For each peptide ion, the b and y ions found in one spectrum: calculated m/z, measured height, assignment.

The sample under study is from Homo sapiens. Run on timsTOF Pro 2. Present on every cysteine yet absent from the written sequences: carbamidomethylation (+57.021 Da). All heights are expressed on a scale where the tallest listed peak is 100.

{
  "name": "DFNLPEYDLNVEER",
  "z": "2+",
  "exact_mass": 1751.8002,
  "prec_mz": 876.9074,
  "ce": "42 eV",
  "productMz": [263.103,377.146,433.204,490.230,532.273,587.282,646.315,716.325,759.400,874.427,879.388,1037.490,1166.532,1221.542,1263.585,1320.611,1376.669],
  "int": [38,56,5,31,9,26,27,35,100,39,23,25,25,25,60,19,28],
  "assignment": ["b2","b3","y3","b4","y4","b5","y5","b6","y6","y7","b7","y8","y9","b10","y10","b11","y11"]
}

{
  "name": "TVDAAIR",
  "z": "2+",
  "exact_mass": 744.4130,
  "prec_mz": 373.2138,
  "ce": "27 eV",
  "productMz": [288.203,359.240,387.187,430.277,458.225,545.304],
  "int": [8,15,7,10,8,100],
  "assignment": ["y2","y3","b4","y4","b5","y5"]
}

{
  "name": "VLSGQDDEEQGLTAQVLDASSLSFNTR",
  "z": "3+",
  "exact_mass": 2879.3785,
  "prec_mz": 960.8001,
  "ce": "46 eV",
  "productMz": [276.167,300.192,390.210,456.233,485.272,537.278,600.299,624.310,655.341,715.326,719.370,737.394,824.426,844.368,911.458,973.411,982.495,1097.522,1101.469,1158.491,1210.606,1271.575,1309.675,1334.620,1372.623,1437.733,1443.660],
  "int": [41,38,41,39,25,57,36,41,36,35,30,32,44,37,100,33,39,18,5,19,30,20,9,31,24,8,23],
  "assignment": ["y2","b3","y3","y8²⁺","b5","y4","b6","y5","y12²⁺","b7","y13²⁺","y6","y7","b8","y8","b9","y9","y10","b10","b11","y11","b12","y12","y25²⁺","b13","y13","b14"]
}

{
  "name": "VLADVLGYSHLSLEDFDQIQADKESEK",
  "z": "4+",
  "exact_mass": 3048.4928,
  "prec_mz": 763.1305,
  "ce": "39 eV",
  "productMz": [276.155,284.197,363.187,368.180,399.224,467.727,492.230,498.292,524.269,588.299,611.376,620.325,645.812,668.398,719.346,735.352,776.860,806.389,934.448,941.439,997.981,1047.532,1066.511,1110.027,1122.563,1175.590,1191.558,1220.069,1276.611,1290.617],
  "int": [49,77,49,5,49,64,35,5,100,57,30,46,20,29,70,42,43,59,82,61,27,43,29,46,21,35,30,36,29,25],
  "assignment": ["y2","b3","y3","y6²⁺","b4","y8²⁺","y4","b5","y9²⁺","y10²⁺","b6","y5","y11²⁺","b7","y12²⁺","y6","y13²⁺","y7","y8","y16²⁺","y17²⁺","y9","y18²⁺","y19²⁺","b20²⁺","y10","y20²⁺","y21²⁺","y22²⁺","y11"]
}

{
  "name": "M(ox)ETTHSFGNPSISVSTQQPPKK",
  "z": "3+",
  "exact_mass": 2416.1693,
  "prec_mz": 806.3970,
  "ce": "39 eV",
  "productMz": [372.261,469.313,506.793,511.206,559.732,606.851,698.893,703.306,725.430,755.915,826.478,901.476,913.510,974.939,1012.579,1021.404,1099.611,1212.695],
  "int": [67,58,63,72,49,67,67,50,100,76,18,60,54,37,42,22,20,35],
  "assignment": ["y3","y4","y9²⁺","b9²⁺","b10²⁺","y11²⁺","y13²⁺","b13²⁺","y6","y14²⁺","y7","y17²⁺","y8","b18²⁺","y9","b9","y10","y11"]
}

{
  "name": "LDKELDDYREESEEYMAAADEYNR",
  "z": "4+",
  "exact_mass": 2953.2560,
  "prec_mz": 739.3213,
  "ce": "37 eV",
  "productMz": [289.162,452.225,486.256,581.268,599.340,696.295,714.367,767.332,811.863,838.369,876.384,909.406,957.916,981.910,1023.436,1058.954],
  "int": [36,43,22,27,33,39,24,56,24,58,45,100,33,20,33,35],
  "assignment": ["y2","y3","b4","y4","b5","y5","b6","y6","b13²⁺","y7","b14²⁺","y8","b15²⁺","y16²⁺","b16²⁺","b17²⁺"]
}

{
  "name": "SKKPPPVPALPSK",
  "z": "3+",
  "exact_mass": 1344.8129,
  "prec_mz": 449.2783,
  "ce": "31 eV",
  "productMz": [331.198,444.282,515.319,538.335,612.372,734.456],
  "int": [100,76,83,35,35,34],
  "assignment": ["y3","y4","y5","b5","y6","b7"]
}

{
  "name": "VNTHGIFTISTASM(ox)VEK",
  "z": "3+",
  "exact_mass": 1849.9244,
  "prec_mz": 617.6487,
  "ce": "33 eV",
  "productMz": [315.166,609.291,615.308,622.331,680.328,700.361,769.399,781.376,868.408,870.447,983.531],
  "int": [50,100,85,64,45,24,47,27,79,6,54],
  "assignment": ["b3","y5","y11²⁺","b6","y6","y13²⁺","b7","y7","y8","b8","b9"]
}